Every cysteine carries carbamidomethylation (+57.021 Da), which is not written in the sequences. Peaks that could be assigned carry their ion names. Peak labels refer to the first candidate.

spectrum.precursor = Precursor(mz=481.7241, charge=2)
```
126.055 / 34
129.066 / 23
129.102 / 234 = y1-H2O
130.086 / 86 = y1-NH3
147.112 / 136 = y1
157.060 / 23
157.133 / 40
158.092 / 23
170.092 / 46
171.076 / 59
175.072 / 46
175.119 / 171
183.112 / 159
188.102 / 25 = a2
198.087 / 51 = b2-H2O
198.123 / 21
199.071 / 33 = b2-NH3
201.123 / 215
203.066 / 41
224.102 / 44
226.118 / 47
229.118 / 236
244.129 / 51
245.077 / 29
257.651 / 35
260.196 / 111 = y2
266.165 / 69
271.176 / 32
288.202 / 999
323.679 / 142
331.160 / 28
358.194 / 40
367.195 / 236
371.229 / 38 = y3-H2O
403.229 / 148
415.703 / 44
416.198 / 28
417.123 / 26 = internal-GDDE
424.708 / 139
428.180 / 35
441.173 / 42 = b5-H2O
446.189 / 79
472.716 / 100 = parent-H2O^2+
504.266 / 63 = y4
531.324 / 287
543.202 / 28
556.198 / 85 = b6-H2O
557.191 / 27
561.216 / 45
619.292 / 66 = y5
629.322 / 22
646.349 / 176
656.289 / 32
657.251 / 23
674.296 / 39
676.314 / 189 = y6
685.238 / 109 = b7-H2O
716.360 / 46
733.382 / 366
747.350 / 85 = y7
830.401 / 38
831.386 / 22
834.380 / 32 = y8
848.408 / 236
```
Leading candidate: QSAGDDELK
How sure: 99%
Formula: C38H63N11O18; Intensity explained: 24%; Bond coverage: 7 of 8; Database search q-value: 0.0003; Measured neutral mass: 961.434 Da; Stretches of unproven order: D6-E7

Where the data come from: The protease here was trypsin. The fragmentation method was HCD, and the measurements were made on Q Exactive.